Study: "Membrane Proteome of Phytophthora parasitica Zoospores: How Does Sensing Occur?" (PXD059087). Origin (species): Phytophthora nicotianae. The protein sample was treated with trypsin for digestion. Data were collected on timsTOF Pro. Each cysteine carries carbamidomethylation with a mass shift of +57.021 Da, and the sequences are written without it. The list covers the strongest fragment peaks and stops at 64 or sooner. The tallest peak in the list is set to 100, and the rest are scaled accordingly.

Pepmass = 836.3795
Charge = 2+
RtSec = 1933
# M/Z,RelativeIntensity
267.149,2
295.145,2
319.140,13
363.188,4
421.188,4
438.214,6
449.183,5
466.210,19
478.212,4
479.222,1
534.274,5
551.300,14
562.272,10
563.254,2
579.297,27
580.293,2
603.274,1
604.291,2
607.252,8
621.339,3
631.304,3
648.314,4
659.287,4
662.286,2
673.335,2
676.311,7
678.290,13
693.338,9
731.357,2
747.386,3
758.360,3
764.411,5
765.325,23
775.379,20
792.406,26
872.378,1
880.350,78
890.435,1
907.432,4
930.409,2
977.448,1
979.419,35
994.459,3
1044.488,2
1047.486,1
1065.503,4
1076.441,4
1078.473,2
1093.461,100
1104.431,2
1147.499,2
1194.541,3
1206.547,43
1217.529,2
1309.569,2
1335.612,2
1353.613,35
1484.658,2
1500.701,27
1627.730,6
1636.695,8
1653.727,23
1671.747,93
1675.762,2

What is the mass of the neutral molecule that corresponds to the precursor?
The calculation (m/z − 1.00728) × 2 returns 1670.744 Da.

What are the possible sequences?
1) GNFFINVDSAEDGMR: near certain, 99%

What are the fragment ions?
| m/z | ion |
|---|---|
| 478.212 | y4 |
| 607.252 | y5 |
| 678.290 | y6 |
| 765.325 | y7 |
| 880.350 | y8 |
| 979.419 | y9 |
| 1093.461 | y10 |
| 1206.547 | y11 |
| 1353.613 | y12 |
| 319.140 | b3 |
| 466.210 | b4 |
| 579.297 | b5 |
| 693.338 | b6 |
| 792.406 | b7 |
| 907.432 | b8 |
| 994.459 | b9 |
| 1065.503 | b10 |
| 1194.541 | b11 |
| 1309.569 | b12 |
| 1076.441 | y10-NH3 |
| 1335.612 | y12-H2O |
| 449.183 | b4-NH3 |
| 562.272 | b5-NH3 |
| 676.311 | b6-NH3 |
| 775.379 | b7-NH3 |
| 977.448 | b9-NH3 |
| 1047.486 | b10-H2O |
| 438.214 | a4 |
| 551.300 | a5 |
| 764.411 | a7 |
| 1671.747 | prec |
| 267.149 | internal FF-CO |
| 295.145 | internal FF |

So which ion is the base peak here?
Assignment for m/z 1093.461: y10, i.e. the last 10 residues (NVDSAEDGMR), charge 1+.